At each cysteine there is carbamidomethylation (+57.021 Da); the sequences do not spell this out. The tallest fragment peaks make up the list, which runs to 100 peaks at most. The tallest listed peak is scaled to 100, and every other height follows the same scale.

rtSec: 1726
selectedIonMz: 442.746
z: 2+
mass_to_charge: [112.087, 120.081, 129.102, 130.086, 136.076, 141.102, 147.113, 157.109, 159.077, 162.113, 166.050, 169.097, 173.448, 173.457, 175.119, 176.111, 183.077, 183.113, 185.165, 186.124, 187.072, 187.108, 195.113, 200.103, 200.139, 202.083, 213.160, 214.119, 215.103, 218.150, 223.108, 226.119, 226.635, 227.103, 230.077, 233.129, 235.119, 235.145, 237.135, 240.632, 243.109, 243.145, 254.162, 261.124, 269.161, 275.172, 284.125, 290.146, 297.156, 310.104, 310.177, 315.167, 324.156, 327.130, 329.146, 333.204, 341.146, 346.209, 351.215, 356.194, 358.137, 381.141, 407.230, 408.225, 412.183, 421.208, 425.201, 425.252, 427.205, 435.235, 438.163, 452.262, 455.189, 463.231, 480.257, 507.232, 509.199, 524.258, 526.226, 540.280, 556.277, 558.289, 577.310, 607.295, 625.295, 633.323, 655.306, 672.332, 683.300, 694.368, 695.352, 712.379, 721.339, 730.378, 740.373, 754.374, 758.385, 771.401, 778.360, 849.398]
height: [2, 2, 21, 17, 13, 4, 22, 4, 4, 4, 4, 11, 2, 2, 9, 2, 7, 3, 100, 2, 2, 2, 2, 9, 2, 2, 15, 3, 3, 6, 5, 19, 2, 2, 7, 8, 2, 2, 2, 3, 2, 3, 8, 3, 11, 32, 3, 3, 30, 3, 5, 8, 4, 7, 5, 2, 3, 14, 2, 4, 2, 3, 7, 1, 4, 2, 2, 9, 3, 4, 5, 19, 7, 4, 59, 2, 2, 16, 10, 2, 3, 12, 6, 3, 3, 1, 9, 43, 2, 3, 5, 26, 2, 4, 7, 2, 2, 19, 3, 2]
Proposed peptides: {"IVNDPAGAK": "very strong, 99%"}
PTMs: none; Chemical formula: C38H65N11O13; Calculated mass: 883.4763 Da; Intensity explained: 49%; Bond coverage: 7 of 8; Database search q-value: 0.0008; Precursor neutral mass: 883.477 Da; Order taken from the database: D4-P5
Assignments: 129.102 (y1-H2O); 130.086 (y1-NH3); 147.113 (y1); 185.165 (a2); 200.103 (int AGA); 200.139 (y2-H2O); 213.160 (b2); 218.150 (y2); 226.119 (int PAG); 275.172 (y3); 284.125 (int DPA); 297.156 (int PAGA); 310.177 (b3-NH3); 327.130 (int NDP); 329.146 (int VND); 341.146 (int DPAG); 346.209 (y4); 425.201 (b4-NH3); 540.280 (y6-H2O); 558.289 (y6); 655.306 (y7-NH3); 672.332 (y7); 754.374 (y8-NH3); 771.401 (y8)
Another precursor seems to contribute: RPPEPYK (2+), giving 254.162 (b2); 351.215 (b3); 407.230 (y3); 480.257 (b4); 577.310 (b5); 633.323 (y5); 730.378 (y6); 740.373 (b6)

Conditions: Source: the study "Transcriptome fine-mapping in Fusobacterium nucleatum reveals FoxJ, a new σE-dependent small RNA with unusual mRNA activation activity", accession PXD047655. The sample originates from Fusobacterium nucleatum subsp. nucleatum ATCC 23726. Sample conditions: strain: ATCC 23726; material: cells; genome: NZ_CP028109.1. Proteins were cut into peptides with trypsin. Mass spectrometer Orbitrap Fusion, fragmentation HCD.